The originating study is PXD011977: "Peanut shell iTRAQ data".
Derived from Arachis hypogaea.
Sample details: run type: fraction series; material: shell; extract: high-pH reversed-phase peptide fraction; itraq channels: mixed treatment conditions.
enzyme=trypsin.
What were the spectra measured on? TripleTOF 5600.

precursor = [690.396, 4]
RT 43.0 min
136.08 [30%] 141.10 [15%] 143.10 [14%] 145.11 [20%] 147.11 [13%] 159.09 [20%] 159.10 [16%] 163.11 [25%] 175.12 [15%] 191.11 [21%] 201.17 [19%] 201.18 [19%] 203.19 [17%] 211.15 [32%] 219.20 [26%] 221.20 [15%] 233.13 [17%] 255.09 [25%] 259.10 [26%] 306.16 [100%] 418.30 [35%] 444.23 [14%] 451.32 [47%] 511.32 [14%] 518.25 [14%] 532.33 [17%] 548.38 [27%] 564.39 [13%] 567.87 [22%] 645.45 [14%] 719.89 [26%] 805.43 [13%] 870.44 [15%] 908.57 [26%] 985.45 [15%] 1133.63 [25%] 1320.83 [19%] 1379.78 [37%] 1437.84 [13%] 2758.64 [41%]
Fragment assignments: imm W (159.09); y1 (175.12); y2 (306.16); y7^2 (444.23); y4 (518.25); b5^2 (567.87); y12^2 (719.89); y7-NH3 (870.44); b3 (908.57); y8-NH3 (985.45); b6 (1320.83)
Peptide call: [+304.2054]-K[+304.2054]GNLIWPLLLDNVRPDMR (very likely)
Mods: an iTRAQ 8-plex tag on the N-terminus and an iTRAQ 8-plex tag on K1 | Monoisotopic mass: 2757.5937 Da | Cleavages seen: 7 of 17 | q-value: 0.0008 | Precursor neutral mass: 2757.555 Da | Stretches of unproven order: K1-N3, P7-D11, N12-R14, P15-D16